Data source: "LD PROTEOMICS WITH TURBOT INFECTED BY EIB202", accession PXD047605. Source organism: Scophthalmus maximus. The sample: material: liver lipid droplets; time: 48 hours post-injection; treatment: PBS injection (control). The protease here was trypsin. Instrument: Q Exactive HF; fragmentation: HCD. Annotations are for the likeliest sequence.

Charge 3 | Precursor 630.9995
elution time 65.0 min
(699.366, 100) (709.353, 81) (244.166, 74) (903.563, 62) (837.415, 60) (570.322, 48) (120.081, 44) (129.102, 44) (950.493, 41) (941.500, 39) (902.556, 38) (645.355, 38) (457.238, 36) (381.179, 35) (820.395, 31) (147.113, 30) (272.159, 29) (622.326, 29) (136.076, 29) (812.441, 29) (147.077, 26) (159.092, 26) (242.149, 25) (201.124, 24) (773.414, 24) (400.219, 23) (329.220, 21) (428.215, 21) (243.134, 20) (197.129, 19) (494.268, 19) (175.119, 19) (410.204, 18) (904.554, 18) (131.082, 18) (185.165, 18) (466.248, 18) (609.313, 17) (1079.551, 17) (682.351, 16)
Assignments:
y1 +K	147.11
y3 +SM[+15.9949]	381.18
y4 +L	494.27
y5 +Q	622.33
y6 +S	709.35
y7 +Q	837.42
y8 +L	950.49
y9 +E	1079.55
b2 +[+57.0215]-TL	272.16
b3 +Q	400.22
b4 +G	457.24
b5 +L	570.32
b6 +E	699.37
b7 +I	812.44
b8 +E	941.50
y1-H2O	129.10
y6-CH4SO	645.36
y7-CH4SO	773.41
y7-NH3	820.40
y7-H2O++	410.20
b6-NH3	682.35
a1	131.08
a2	244.17
int LS	201.12
int LQ	242.15
int LE	243.13
int QGLE	428.22
Ranked matches:
#1 [+57.0215]-TLQGLEIELQSQLSM[+15.9949]K (65%)
Observed mass: 1889.977 Da